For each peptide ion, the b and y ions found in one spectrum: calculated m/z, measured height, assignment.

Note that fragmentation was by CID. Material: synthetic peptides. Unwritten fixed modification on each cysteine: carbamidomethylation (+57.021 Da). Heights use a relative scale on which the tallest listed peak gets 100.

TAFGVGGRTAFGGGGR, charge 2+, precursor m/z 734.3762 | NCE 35
289.1619 3 y3+
320.1605 9 b3+
346.1833 12 y4+
361.6826 3 y8++
377.1819 21 b4+
403.2048 32 y5+
439.7332 9 y9++
459.7432 6 b10++
468.2439 12 y10++
476.2504 12 b5+
496.7547 15 y11++
533.2719 12 b6+
546.2889 15 y12++
550.2732 47 y6+
561.7881 6 b12++
574.7996 26 y13++
590.2933 9 b7+
618.8096 6 b14++
621.3104 62 y7+
647.3204 12 b15++
648.3338 38 y14++
683.8524 29 y15++
722.3580 100 y8+
746.3944 35 b8+
847.4421 15 b9+
878.4591 3 y9+
918.4792 91 b10+
935.4806 9 y10+
992.5021 18 y11+
1065.5476 38 b11+
1122.5691 21 b12+
1179.5906 15 b13+
1236.6119 12 b14+
1293.6334 38 b15+

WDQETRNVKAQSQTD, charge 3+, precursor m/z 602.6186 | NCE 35
235.0925 12 y2+
302.1135 3 b2+
408.6854 1 b6++
430.1721 1 b3+
450.1831 3 y4+
515.2410 7 b8++
573.7968 1 y10++
579.2885 5 b9++
614.8071 4 b10++
624.3206 4 y11++
678.8364 20 b11++
688.8419 1 y12++
722.3524 8 b12++
752.8712 14 y13++
777.3737 18 y7+
786.3817 100 b13++
810.3846 7 y14++
816.3635 1 b6+
836.9055 39 b14++
1029.4749 5 b8+

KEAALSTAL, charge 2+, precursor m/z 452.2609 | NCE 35
132.1019 9 y1+
203.1390 16 y2+
258.1448 1 b2+
304.1867 8 y3+
329.1819 5 b3+
351.1951 3 b7++
386.7136 34 b8++
391.2187 71 y4+
400.2191 12 b4+
504.3028 10 y5+
513.3031 100 b5+
575.3399 3 y6+
600.3351 13 b6+
646.3770 2 y7+
701.3828 24 b7+
772.4199 84 b8+

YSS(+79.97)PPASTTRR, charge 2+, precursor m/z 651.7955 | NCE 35
394.7223 2 y7++
443.2487 100 y8++
526.7479 8 y9++
570.2639 2 y10++
612.2065 2 b5+
620.3475 11 y5+
885.4901 1 y8+

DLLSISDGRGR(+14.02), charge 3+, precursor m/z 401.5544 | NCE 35
189.1346 2 y1+
201.6322 1 y3++
229.1183 18 b2+
230.1430 5 y4++
287.6564 1 y5++
331.1725 6 y6++
342.2024 10 b3+
387.7145 8 y7++
429.2344 2 b4+
431.2305 56 y8++
479.2536 3 b9++
487.7725 100 y9++

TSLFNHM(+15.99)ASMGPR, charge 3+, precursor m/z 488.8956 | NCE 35
189.0870 8 b2+
302.1711 2 b3+
329.1932 7 y3+
383.1727 2 y7++
424.1920 2 b7++
449.2395 3 b4+
451.7022 5 y8++
460.2337 12 y4+
503.2266 3 b9++
508.7237 16 y9++
547.2657 6 y5+
568.7468 2 b10++
582.2579 55 y10++
618.3028 3 y6+
638.7999 100 y11++
682.3159 13 y12++

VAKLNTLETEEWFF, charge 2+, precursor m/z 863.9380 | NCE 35
299.2078 4 b3+
313.1547 41 y2+
412.2918 8 b4+
499.2340 22 y3+
526.3348 22 b5+
550.3033 2 b10++
614.8246 8 b11++
627.3824 31 b6+
628.2766 22 y4+
707.8643 33 b12++
740.4665 69 b7+
757.3192 16 y5+
778.8852 31 y12++
781.3985 100 b13++
814.4037 8 y13++
869.5091 12 b8+
970.5568 27 b9+
987.4094 53 y7+
1099.5994 39 b10+
1100.4935 29 y8+
1201.5411 18 y9+
1228.6420 55 b11+
1315.5841 10 y10+
1414.7213 96 b12+
1428.6682 16 y11+
1556.7632 4 y12+
1561.7897 2 b13+

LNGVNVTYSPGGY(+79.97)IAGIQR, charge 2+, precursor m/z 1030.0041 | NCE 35
303.1775 3 y2+
416.2616 1 y3+
473.2831 10 y4+
498.2671 3 b5+
544.3202 11 y5+
556.2684 2 y10++
597.3355 7 b6+
599.7844 4 y11++
657.4042 11 y6+
681.3161 8 y12++
698.3832 4 b7+
731.8400 5 y13++
781.3741 2 y14++
838.3956 6 y15++
861.4465 13 b8+
887.9298 5 y16++
900.4339 6 y7+
916.4406 5 y17++
948.4785 16 b9+
957.4554 10 y8+
973.4620 4 y18++
1014.4768 32 y9+
1045.5312 1 b10+
1102.5527 2 b11+
1111.5295 100 y10+
1198.5616 66 y11+
1361.6250 30 y12+
1402.6039 2 b13+
1462.6726 46 y13+
1515.6880 6 b14+
1561.7411 10 y14+
1586.7251 5 b15+
1675.7839 7 y15+
1756.8306 2 b17+
1884.8892 2 b18+